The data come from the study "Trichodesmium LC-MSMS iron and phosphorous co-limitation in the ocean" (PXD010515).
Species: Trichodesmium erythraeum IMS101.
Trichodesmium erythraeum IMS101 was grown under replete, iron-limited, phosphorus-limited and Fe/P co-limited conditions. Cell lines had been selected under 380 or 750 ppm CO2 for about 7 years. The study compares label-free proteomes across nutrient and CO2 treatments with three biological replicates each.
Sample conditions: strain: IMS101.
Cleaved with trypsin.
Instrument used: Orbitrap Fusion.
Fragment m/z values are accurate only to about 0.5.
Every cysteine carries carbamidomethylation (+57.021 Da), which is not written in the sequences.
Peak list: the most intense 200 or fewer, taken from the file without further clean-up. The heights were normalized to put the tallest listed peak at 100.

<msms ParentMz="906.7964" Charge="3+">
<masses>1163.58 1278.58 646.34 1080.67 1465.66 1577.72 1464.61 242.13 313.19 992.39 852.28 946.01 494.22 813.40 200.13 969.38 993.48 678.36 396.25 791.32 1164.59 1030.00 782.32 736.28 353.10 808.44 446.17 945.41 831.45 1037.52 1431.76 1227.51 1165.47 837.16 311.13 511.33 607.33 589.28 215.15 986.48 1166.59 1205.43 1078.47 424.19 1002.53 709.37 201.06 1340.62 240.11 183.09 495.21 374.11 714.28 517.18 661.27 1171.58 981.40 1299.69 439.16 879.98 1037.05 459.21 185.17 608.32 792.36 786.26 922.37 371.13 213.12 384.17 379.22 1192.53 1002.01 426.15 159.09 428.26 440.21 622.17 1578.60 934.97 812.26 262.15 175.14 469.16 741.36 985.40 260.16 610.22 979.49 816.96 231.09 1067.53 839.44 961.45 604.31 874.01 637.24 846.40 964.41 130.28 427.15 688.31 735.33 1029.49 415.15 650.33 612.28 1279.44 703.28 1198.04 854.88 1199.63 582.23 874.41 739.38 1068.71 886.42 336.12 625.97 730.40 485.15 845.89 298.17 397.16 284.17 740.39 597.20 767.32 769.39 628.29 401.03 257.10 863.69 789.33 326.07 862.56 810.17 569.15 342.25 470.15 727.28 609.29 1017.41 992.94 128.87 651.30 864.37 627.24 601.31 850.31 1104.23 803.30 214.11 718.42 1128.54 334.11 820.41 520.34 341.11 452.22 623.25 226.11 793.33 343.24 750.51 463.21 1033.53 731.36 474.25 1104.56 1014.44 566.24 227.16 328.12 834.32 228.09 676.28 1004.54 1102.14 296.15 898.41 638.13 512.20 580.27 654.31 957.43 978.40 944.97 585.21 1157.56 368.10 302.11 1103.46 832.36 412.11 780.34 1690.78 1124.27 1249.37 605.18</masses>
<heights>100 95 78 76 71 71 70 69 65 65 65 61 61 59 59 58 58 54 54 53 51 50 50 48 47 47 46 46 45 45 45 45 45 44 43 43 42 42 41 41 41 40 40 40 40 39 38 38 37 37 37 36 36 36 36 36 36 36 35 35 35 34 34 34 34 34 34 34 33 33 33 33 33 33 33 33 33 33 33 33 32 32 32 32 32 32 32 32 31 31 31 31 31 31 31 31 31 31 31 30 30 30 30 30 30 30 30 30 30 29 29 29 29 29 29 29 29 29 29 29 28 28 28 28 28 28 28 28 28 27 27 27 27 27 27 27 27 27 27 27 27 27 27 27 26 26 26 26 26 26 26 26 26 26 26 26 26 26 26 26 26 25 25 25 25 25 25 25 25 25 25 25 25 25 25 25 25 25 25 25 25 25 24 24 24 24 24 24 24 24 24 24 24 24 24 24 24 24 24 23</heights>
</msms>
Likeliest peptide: GTTEQQAIAQLLWDGKFENEAQLK (prob. 99%)
Modified residues: none | Molecular formula: C120H188N32O40 | Error: +0.5 ppm | Cleavages seen: 12 of 23 | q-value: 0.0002 | Organism: Trichodesmium erythraeum
Peak identities:
y(10): 1163.58
y(11): 1278.58
y(12) iso1: 1465.66
y(13): 1577.72
y(12): 1464.61
y(10) iso1: 1164.59
y(16)++: 945.41
y(7): 831.45
y(18)++: 1037.52
y(17)++: 1002.53
b(5): 517.18
y(4): 459.21
immonium W: 159.09
y(13) iso1: 1578.60
y(2) or b(3): 260.16
y(14)++: 846.40
y(11) iso1: 1279.44
b(6)-NH3 or b(12)++: 628.29
y(13)++: 789.33
b(6)-H2O: 627.24
y(8): 978.40
y(7) iso1: 832.36
y(14): 1690.78